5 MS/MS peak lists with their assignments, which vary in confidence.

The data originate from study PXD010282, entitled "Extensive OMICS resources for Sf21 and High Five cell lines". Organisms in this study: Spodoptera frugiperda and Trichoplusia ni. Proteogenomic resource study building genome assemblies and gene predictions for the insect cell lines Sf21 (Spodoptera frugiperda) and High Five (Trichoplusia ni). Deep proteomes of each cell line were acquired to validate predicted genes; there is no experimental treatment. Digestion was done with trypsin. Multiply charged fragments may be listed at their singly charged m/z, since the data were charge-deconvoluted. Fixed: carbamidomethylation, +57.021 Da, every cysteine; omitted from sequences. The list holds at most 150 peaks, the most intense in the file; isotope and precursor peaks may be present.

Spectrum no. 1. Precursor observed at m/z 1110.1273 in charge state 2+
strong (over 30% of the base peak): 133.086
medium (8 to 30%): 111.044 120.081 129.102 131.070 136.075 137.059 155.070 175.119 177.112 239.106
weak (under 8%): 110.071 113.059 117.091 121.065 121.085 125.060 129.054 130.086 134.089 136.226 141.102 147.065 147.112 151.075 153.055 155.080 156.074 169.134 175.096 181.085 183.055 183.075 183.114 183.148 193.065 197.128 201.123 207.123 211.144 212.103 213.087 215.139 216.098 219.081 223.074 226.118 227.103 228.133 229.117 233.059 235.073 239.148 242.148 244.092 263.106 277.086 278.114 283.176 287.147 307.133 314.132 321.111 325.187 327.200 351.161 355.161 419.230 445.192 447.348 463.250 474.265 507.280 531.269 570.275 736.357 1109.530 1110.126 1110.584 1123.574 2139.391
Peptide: no confident match

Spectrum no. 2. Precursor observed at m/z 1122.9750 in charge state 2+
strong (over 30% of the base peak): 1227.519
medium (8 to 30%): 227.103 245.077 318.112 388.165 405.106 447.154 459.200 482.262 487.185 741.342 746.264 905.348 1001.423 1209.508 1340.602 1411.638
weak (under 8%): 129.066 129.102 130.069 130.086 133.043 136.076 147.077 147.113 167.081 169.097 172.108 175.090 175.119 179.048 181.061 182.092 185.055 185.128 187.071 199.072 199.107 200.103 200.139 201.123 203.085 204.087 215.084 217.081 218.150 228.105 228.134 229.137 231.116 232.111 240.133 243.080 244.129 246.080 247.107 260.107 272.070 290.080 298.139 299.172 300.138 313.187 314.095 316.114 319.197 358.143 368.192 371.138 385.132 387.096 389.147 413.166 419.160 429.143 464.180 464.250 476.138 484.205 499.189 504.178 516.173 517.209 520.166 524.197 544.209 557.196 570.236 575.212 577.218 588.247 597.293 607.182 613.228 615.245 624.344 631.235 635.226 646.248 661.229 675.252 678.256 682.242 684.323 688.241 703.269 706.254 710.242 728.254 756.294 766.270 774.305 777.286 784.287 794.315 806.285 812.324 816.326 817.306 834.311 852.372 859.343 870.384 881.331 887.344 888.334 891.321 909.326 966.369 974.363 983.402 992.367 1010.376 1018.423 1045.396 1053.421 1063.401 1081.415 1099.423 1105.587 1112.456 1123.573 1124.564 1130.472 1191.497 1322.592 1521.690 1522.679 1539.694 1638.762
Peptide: not identified

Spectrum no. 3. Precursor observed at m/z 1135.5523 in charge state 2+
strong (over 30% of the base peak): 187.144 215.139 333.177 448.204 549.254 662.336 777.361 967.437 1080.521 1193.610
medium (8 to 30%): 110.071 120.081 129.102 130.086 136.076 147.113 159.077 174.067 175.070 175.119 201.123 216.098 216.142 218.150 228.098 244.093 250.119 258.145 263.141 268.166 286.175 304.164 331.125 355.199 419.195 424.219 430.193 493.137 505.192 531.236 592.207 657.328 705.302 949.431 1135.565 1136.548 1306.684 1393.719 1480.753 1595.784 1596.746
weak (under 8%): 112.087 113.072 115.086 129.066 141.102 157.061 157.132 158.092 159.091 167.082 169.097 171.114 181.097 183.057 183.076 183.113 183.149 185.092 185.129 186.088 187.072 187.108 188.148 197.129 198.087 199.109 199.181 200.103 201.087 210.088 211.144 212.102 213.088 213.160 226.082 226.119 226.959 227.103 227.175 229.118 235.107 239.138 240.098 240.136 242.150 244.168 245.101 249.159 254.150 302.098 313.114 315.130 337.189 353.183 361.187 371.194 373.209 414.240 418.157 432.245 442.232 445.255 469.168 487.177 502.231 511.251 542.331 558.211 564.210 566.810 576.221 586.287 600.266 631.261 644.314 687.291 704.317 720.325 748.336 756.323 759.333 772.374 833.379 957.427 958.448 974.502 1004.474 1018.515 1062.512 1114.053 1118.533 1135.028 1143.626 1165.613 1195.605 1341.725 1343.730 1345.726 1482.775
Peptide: no peptide assigned

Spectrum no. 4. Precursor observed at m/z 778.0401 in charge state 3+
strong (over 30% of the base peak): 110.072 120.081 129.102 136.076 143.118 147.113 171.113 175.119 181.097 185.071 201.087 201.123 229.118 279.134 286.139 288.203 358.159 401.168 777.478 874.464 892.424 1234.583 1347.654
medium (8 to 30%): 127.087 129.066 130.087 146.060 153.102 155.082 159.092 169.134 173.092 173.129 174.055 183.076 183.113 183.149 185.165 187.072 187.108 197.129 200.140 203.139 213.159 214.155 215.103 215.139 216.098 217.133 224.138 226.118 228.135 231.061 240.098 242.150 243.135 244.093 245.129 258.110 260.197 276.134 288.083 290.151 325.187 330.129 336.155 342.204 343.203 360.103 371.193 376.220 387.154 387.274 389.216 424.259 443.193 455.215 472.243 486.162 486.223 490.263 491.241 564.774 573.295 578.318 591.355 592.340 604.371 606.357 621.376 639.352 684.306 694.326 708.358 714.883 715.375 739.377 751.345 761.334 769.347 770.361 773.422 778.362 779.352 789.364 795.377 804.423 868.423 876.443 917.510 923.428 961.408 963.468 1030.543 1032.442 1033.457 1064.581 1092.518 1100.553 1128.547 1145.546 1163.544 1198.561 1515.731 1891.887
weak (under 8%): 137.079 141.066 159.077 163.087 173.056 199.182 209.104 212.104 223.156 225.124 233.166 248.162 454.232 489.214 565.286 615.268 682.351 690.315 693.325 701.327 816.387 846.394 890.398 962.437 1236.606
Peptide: no reliable match

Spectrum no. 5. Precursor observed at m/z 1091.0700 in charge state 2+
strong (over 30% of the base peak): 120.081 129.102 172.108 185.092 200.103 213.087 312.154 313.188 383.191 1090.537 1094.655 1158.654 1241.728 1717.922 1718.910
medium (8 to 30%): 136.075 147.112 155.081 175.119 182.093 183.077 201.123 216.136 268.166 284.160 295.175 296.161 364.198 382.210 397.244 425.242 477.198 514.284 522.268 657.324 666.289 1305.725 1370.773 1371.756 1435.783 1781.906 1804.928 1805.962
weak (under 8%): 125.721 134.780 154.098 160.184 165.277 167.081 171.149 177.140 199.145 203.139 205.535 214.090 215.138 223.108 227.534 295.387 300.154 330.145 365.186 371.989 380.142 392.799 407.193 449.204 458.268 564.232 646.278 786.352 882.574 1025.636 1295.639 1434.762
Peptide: QAISPSYEFPDVVLLSM[Oxidation]LR
Estimated probability: 0.90
PTMs: oxidation on M17; Error: +3.1 ppm; Bond coverage: 8 of 18; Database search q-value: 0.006
Ion assignments: imm(F) 120.081, imm(Y) 136.075, a2 172.108, y1 175.119, b2-H2O 182.093, b2-NH3 183.077, b2 200.103, b3-H2O 295.175, b3-NH3 296.161, int. PDV 312.154, b3 313.188, int. SYE 380.142, b4-H2O 382.210, b4-NH3 383.191, int. PSYE 477.198, y4 522.268, y8-CH4SO 882.574, y10-CH4SO 1094.655, y10 1158.654, y11-CH4SO 1241.728, y11 1305.725, y12-CH4SO 1370.773, y12 1434.762, y15-CH4SO 1717.922, y15 1781.906